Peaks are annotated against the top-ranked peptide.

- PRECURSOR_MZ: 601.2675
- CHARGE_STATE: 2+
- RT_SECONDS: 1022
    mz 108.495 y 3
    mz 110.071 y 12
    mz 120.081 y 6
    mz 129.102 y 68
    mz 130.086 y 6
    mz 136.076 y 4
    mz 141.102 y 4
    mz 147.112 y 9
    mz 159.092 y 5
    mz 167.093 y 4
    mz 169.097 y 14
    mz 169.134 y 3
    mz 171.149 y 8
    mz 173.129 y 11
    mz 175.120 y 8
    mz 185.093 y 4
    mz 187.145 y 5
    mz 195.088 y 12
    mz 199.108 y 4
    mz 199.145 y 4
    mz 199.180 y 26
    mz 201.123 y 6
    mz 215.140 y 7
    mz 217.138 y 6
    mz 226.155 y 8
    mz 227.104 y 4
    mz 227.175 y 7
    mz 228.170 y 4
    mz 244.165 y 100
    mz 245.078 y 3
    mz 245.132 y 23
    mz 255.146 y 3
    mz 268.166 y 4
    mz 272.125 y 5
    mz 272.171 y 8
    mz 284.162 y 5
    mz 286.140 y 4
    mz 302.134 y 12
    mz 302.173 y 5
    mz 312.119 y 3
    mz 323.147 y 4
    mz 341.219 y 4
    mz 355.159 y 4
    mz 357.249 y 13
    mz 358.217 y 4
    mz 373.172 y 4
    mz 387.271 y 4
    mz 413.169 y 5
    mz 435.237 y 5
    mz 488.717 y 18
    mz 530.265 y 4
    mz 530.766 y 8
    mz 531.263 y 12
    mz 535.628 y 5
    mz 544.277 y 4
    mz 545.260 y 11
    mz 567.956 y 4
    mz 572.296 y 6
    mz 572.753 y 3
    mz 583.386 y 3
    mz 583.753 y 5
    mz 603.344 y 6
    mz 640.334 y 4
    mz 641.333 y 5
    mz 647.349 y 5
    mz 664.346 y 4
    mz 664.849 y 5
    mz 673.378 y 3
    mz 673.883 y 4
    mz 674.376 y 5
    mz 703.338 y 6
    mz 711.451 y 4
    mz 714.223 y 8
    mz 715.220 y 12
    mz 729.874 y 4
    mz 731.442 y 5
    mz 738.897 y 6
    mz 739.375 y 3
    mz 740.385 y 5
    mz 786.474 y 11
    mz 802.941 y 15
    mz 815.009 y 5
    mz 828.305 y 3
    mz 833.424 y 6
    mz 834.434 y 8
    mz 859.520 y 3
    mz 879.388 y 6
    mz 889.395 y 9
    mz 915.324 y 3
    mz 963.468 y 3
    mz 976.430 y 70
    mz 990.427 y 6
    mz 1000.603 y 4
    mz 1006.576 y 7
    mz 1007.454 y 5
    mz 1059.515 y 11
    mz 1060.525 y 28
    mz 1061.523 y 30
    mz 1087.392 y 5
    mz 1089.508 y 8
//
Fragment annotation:
- imm H, 110.07
- imm F, 120.08
- y1-H2O, 129.10
- y1-NH3, 130.09
- imm Y, 136.08
- y1, 147.11
- a2, 167.09
- b2, 195.09
- b3, 323.15
- y4, 544.28
- y9^2, 572.75
- y7, 879.39
- y8-NH3, 990.43
- y8, 1007.45
Possible peptides:
#1 GHQYGDYSFK [90%]
Matched intensity: 16%
Backbone bonds with an ion: 5 of 9
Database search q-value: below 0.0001
Source protein: Peptidase M60 domain-containing protein (Amuc_0908, B2UQK5)
Observed mass: 1200.520 Da
Residues the ladder does not order: Y4-D6, Y7-F9
Apparently also in the isolation window: IISGEMHYPR (2+), giving y1 175.12, b2 227.18, y2 272.17, y3 435.24, y4 572.30, y5 703.34, y7 889.40, y8 976.43, y9 1089.51

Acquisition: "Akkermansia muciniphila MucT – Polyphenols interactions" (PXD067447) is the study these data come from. Biological source: Akkermansia muciniphila ATCC BAA-835. Experimental condition: strain: MucT (ATCC BAA-835); material: cells; medium: basal medium; treatment: vehicle control; time: 12 h. The digesting enzyme was trypsin. Acquired on Orbitrap Exploris 480 with HCD.